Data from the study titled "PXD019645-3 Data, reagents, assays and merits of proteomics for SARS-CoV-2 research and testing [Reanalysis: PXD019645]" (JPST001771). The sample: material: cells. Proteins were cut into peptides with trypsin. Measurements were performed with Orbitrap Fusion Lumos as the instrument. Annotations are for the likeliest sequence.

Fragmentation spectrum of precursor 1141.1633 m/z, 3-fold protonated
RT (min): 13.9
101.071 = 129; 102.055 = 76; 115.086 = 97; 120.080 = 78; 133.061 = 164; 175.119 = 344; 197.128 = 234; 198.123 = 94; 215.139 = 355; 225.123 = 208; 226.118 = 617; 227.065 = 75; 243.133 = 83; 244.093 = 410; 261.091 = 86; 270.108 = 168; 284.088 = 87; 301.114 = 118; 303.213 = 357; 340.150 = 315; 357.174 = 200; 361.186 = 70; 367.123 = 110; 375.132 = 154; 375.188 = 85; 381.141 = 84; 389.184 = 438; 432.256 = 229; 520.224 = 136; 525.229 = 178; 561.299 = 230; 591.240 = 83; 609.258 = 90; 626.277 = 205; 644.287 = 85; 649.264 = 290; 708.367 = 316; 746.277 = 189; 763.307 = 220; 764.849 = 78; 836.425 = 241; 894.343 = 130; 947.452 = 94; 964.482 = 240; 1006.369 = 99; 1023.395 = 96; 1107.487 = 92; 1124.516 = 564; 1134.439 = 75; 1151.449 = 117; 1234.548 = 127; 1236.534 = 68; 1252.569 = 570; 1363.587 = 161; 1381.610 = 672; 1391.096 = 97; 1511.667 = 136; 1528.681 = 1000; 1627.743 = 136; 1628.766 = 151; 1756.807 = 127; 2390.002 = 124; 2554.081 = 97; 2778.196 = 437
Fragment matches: 101.071: imm. Q, 102.055: a1, 120.080: imm. F, 175.119: y1, 198.123: internal-PQ-CO, 215.139: a2, 225.123: b2-H2O, 226.118: internal-PQ, 243.133: b2, 244.093: internal-DQ, 261.091: internal-ME, 301.114: internal-DQG, 303.213: y2, 340.150: b3-H2O, 357.174: internal-LDQ, 375.132: internal-MEN, 389.184: internal-PQY, 432.256: y3, 520.224: internal-PQYM, 525.229: b5-H2O, 561.299: y4, 626.277: b6-H2O, 644.287: b6, 649.264: internal-PQYME, 708.367: y5, 763.307: internal-PQYMEN, 764.849: y11^2, 836.425: y6, 947.452: y7-NH3, 964.482: y7, 1107.487: y8-NH3, 1124.516: y8, 1234.548: y9-H2O, 1252.569: y9, 1363.587: y10-H2O, 1381.610: y10, 1511.667: y11-NH3, 1528.681: y11, 1627.743: y12, 2390.002: y18, 2778.196: y21
Plausible peptides:
1. ELDQGTPQYMENMEQVFEQC[Carbamidomethyl]QQFEEKR (confidence 99%)
Mods: carbamidomethylation on C20 | Theoretical neutral mass: 3420.4697 Da | Matched intensity: 80% | Bond coverage: 15 of 26